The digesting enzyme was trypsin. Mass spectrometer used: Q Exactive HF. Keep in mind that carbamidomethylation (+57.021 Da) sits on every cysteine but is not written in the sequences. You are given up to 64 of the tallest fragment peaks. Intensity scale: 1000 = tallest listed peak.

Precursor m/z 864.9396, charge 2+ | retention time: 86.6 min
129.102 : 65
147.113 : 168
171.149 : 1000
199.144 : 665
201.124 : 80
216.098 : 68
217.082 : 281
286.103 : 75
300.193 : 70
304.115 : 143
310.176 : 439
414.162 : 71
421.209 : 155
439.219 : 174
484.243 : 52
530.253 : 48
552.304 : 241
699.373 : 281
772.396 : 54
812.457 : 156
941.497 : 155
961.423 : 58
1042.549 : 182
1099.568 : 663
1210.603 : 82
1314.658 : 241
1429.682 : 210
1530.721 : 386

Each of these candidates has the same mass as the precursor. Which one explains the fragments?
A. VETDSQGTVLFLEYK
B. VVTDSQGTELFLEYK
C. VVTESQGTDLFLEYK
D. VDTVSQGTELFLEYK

Answer: B
For the b and y ions, the match counts are 6 for A, 14 for B, 10 for C and 10 for D.

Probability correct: 99%
Annotation:
- 129.102: y1-H2O+
- 147.113: y1+
- 171.149: a2+
- 199.144: b2+
- 201.124: int VT
- 216.098: int SQ
- 217.082: int TD
- 286.103: int TDS-H2O
- 300.193: b3+
- 304.115: int TDS
- 310.176: y2+
- 421.209: y3-H2O+
- 439.219: y3+
- 484.243: b5-H2O+
- 552.304: y4+
- 699.373: y5+
- 812.457: y6+
- 941.497: y7+
- 1042.549: y8+
- 1099.568: y9+
- 1210.603: y10-NH3+
- 1314.658: y11+
- 1429.682: y12+
- 1530.721: y13+